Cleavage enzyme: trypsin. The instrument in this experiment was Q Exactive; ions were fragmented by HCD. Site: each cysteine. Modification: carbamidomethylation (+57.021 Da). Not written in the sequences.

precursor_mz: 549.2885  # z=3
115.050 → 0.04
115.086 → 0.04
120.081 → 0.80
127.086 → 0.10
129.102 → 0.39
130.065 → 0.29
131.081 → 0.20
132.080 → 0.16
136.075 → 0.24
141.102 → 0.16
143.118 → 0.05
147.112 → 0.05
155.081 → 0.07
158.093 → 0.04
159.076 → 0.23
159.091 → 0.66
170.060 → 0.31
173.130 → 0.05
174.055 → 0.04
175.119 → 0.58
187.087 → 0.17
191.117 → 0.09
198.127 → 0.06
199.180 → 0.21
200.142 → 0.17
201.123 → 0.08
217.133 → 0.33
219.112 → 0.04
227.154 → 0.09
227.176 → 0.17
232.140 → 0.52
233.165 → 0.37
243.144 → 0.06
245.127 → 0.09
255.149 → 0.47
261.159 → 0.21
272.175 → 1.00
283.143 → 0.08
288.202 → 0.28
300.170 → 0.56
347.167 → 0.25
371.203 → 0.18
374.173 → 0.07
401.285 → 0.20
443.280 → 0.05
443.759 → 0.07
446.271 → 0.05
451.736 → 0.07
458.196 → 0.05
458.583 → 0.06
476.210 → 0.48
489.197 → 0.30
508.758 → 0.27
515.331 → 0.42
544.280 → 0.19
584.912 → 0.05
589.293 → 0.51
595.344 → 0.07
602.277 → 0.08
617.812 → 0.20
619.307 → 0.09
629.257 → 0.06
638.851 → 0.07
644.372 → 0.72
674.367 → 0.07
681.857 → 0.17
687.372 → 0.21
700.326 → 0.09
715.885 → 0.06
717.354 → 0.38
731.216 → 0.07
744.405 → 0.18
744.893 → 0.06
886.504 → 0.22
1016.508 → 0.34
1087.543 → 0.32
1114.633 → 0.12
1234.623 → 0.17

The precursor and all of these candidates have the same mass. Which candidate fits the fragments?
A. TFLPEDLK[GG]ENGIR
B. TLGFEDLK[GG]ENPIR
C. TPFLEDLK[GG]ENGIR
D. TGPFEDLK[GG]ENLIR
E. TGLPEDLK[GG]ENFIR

TGPFEDLK[GG]ENLIR, choice D.

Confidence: 0.99
Annotation: 120.081 immonium F | 644.372 y5 | 175.119 y1 | 515.331 y4 | 489.197 int. PFED | 288.202 y2 | 159.076 b2 | 886.504 y6 | 131.081 a2 | 401.285 y3 | 744.405 y11(2+) | 1114.633 y8 | 443.759 y6(2+) | 374.173 int. PFE | 629.257 b6-18 | 158.093 y1-17